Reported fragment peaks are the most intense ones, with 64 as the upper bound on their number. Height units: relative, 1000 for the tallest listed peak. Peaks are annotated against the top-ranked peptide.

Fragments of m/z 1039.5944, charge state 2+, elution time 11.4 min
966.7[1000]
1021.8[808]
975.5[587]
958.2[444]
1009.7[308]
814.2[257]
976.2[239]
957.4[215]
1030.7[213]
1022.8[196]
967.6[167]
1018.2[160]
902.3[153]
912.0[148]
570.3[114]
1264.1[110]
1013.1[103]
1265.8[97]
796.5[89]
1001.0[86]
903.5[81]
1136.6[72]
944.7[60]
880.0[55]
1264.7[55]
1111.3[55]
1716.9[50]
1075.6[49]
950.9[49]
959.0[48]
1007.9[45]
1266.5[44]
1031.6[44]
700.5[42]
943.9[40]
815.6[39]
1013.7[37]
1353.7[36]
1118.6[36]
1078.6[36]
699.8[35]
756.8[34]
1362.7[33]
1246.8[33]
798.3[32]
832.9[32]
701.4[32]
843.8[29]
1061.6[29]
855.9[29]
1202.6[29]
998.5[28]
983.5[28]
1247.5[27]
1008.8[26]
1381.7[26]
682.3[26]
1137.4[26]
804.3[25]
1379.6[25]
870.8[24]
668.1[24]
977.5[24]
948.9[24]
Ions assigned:
ion	m/z
y7	796.5
y10	1078.6
b5	570.3
b7	814.2
b13	1353.7
b18^2	966.7
y10-17	1061.6
y12-18	1246.8
y13-17	1362.7
b6-17	682.3
b9-17	983.5
b12-17	1265.8
parent-18^2	1030.7
Match: RAVSREDSVKPGAHLTVKK
Posterior probability: 0.99
Alternatives: n/a
Calculated monoisotopic mass: 2077.1756 Da; Matched intensity: 28%; From protein: Heterogeneous nuclear ribonucleoprotein A3 (HNRNPA3, P51991); Location: 109-127; Observed mass: 2077.174 Da; Residues whose order the peaks leave open: R1-R5, E6-D7, S8-V9, K10-G12, H14-K18

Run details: Organism(s): Homo sapiens. Sample details: material: cultured cells; health: colorectal cancer; mixed cell lines: SW480 (non-metastatic) and SW620 (metastatic). The digesting enzyme was trypsin. Spectra were acquired on LTQ Orbitrap Velos. MS2 resolution: low (0.5 m/z tolerance).